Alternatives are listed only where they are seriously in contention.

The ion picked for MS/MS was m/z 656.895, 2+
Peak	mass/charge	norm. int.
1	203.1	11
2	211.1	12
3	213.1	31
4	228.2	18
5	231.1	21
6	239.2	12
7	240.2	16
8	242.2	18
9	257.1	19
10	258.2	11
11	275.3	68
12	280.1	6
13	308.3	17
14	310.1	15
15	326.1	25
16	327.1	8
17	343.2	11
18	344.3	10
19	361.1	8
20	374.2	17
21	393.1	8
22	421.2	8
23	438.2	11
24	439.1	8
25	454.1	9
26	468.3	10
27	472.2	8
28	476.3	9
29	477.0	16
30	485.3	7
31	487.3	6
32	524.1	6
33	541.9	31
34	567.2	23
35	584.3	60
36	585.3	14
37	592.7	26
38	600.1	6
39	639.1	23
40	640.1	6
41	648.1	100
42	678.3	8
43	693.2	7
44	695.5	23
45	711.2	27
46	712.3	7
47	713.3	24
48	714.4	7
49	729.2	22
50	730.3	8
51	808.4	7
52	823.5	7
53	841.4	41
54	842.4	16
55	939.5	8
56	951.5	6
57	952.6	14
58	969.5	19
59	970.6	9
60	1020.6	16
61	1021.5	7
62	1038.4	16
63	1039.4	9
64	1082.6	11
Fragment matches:
203.1  a2
213.1  b2-H2O
231.1  b2
257.1  y2-H2O
275.3  y2
326.1  b3-H2O
374.2  y3
421.2  y7++
454.1  b4-H2O
472.2  b4
485.3  y8++
487.3  y4
541.9  y9++
584.3  y5
585.3  y5 isotope
600.1  b5
648.1  p-H2O++
711.2  b6-H2O
713.3  y6
714.4  y6 isotope
729.2  b6
730.3  b6 isotope
808.4  b7-H2O
823.5  y7-H2O
841.4  y7
842.4  y7 isotope
939.5  b8
951.5  y8-H2O
969.5  y8
970.6  y8 isotope
1020.6  b9-H2O
1038.4  b9
1039.4  b9 isotope
1082.6  y9
Likeliest peptide: ETLQKEPLVKK
Certainty: confident, 99%
Could also be: n/a
Protein: Aerobic glycerol-3-phosphate dehydrogenase (glpD, P18158)
Location: 147-157
Protein's organism: Bacillus subtilis
Precursor neutral mass: 1311.775 Da

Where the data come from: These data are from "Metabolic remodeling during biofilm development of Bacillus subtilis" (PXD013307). The biological source of the sample is Bacillus subtilis subsp. subtilis NCIB 3610 = ATCC 6051 = DSM 10. Conditions of this sample: strain: NCIB 3610; material: pellicle biofilm cells; time: 32 h. The proteins had been digested by trypsin. The fragmentation method was HCD. Fragment masses are of low resolution, good to about 0.5 m/z.